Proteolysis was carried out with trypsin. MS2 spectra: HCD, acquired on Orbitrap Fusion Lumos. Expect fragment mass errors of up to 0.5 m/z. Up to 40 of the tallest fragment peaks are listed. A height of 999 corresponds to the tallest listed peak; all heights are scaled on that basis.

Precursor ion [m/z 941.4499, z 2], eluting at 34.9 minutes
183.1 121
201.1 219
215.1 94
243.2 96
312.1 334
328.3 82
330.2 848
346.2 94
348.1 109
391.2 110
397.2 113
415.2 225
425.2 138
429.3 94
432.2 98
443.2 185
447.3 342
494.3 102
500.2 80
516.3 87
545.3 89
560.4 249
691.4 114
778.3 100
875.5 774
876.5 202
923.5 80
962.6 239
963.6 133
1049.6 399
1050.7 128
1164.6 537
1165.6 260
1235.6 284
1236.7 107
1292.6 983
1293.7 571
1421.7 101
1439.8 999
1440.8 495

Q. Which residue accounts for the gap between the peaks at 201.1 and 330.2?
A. The peaks are 129.1 apart, matching glutamate (E) with residue mass 129.0.

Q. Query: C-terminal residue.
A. Residue: lysine (K).

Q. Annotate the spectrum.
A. [(346.2, "y3"), (447.3, "y4"), (560.4, "y5"), (691.4, "y6"), (778.3, "y7"), (875.5, "y8"), (962.6, "y9"), (1049.6, "y10"), (1164.6, "y11"), (1235.6, "y12"), (1292.6, "y13"), (1439.8, "y14"), (201.1, "b2"), (330.2, "b3"), (443.2, "b4"), (429.3, "y4-H2O"), (516.3, "y10-H2O(2+)"), (1421.7, "y14-H2O"), (183.1, "b2-H2O"), (312.1, "b3-H2O"), (425.2, "b4-H2O"), (415.2, "a4"), (876.5, "y8+i"), (963.6, "y9+i"), (1050.7, "y10+i"), (1165.6, "y11+i"), (1236.7, "y12+i"), (1293.7, "y13+i"), (1440.8, "y14+i")]

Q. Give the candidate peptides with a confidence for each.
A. EAEIFGADSSPSMLTQAK (near certain, 99%)

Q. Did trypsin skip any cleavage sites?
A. No site was missed.